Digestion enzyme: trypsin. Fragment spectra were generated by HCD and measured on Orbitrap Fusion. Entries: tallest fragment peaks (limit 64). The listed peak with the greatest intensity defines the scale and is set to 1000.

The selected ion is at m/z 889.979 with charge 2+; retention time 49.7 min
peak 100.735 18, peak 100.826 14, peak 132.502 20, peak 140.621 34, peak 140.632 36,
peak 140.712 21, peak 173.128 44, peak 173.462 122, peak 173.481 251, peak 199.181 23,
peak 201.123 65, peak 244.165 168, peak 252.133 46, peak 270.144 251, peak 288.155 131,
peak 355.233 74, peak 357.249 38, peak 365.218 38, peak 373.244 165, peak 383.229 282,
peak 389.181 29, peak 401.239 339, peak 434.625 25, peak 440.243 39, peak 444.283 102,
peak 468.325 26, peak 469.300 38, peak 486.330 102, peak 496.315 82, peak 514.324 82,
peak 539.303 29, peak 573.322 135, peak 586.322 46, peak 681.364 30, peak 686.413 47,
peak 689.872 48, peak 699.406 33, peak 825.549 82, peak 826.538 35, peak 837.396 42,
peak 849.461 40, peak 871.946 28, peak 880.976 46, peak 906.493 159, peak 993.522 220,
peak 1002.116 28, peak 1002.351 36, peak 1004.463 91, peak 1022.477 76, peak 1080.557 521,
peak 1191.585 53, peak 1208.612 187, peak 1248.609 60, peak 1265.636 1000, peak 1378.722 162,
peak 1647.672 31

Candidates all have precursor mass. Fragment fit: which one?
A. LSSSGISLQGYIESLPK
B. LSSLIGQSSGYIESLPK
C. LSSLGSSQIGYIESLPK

B, i.e. LSSLIGQSSGYIESLPK. b and y ions matched to peaks: 9 for A, 17 for B and 12 for C.

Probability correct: 99%
Annotation: 1265.636 -> y12 | 1080.557 -> y10 | 401.239 -> b4 | 383.229 -> b4-H2O | 270.144 -> b3-H2O | 993.522 -> y9 | 1208.612 -> y11 | 244.165 -> y2 | 373.244 -> a4 | 1378.722 -> y13 | 906.493 -> y8 | 573.322 -> y5 | 288.155 -> b3 | 444.283 -> y4 | 486.330 -> a5 | 514.324 -> b5 | 496.315 -> b5-H2O | 201.123 -> b2 | 1248.609 -> y12-NH3 | 1191.585 -> y11-NH3 | 689.872 -> y13(2+) | 686.413 -> y6 | 880.976 -> precursor-H2O(2+) | 173.128 -> a2 | 357.249 -> y3 | 699.406 -> b7